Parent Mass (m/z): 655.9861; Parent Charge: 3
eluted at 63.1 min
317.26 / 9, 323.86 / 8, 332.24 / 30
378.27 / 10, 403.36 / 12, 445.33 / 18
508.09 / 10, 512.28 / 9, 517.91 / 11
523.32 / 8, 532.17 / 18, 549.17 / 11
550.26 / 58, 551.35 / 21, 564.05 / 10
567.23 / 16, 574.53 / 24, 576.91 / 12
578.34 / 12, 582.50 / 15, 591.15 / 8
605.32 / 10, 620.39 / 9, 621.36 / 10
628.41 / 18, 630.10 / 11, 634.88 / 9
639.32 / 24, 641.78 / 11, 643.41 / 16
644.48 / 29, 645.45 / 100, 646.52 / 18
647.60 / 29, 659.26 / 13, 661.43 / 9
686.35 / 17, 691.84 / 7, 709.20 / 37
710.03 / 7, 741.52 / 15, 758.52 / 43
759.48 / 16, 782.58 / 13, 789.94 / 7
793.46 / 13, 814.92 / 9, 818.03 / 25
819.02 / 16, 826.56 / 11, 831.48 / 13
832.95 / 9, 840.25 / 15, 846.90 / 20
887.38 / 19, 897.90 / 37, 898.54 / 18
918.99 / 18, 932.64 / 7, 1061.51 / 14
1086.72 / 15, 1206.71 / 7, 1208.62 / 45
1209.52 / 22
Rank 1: ATDDFPIADDFIAELGQK [0.99]
Bond coverage: 12 of 17 | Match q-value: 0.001 | From protein: Inosineuridine preferring nucleoside hydrolase family protein (ACA1_391430, L8GQ41) | Taxon: Acanthamoeba castellanii | Order taken from the database: A1-T2, P6-I7, G16-K18
What each peak is:
317.26 / 9 n/a, 323.86 / 8 n/a, 332.24 / 30 y3
378.27 / 10 n/a, 403.36 / 12 b4, 445.33 / 18 y4
508.09 / 10 n/a, 512.28 / 9 n/a, 517.91 / 11 n/a
523.32 / 8 n/a, 532.17 / 18 n/a, 549.17 / 11 n/a
550.26 / 58 b5, 551.35 / 21 b5 iso1, 564.05 / 10 n/a
567.23 / 16 n/a, 574.53 / 24 y5, 576.91 / 12 n/a
578.34 / 12 n/a, 582.50 / 15 n/a, 591.15 / 8 n/a
605.32 / 10 n/a, 620.39 / 9 n/a, 621.36 / 10 n/a
628.41 / 18 y6-NH3, 630.10 / 11 n/a, 634.88 / 9 n/a
639.32 / 24 n/a, 641.78 / 11 n/a, 643.41 / 16 n/a
644.48 / 29 n/a, 645.45 / 100 y6, 646.52 / 18 y6 iso1
647.60 / 29 n/a, 659.26 / 13 n/a, 661.43 / 9 b12²⁺
686.35 / 17 n/a, 691.84 / 7 n/a, 709.20 / 37 y13²⁺
710.03 / 7 n/a, 741.52 / 15 y7-NH3, 758.52 / 43 y7
759.48 / 16 y7 iso1, 782.58 / 13 y14²⁺, 789.94 / 7 n/a
793.46 / 13 n/a, 814.92 / 9 n/a, 818.03 / 25 b15²⁺
819.02 / 16 n/a, 826.56 / 11 n/a, 831.48 / 13 b8
832.95 / 9 n/a, 840.25 / 15 y15²⁺, 846.90 / 20 n/a
887.38 / 19 n/a, 897.90 / 37 y16²⁺, 898.54 / 18 n/a
918.99 / 18 n/a, 932.64 / 7 n/a, 1061.51 / 14 b10
1086.72 / 15 n/a, 1206.71 / 7 y11, 1208.62 / 45 b11
1209.52 / 22 b11 iso1

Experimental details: The sample is from Acanthamoeba castellanii. Sample details: strain: ATCC 30010; material: extracellular vesicles from culture supernatant; medium: PYG medium (proteose peptone yeast extract glucose); extract: exosome-like vesicle protein, trypsin digest, desalted. The digest was prepared with trypsin. MS/MS on LTQ Orbitrap, fragmentation by CID. Expect fragment mass errors of up to 0.5 m/z.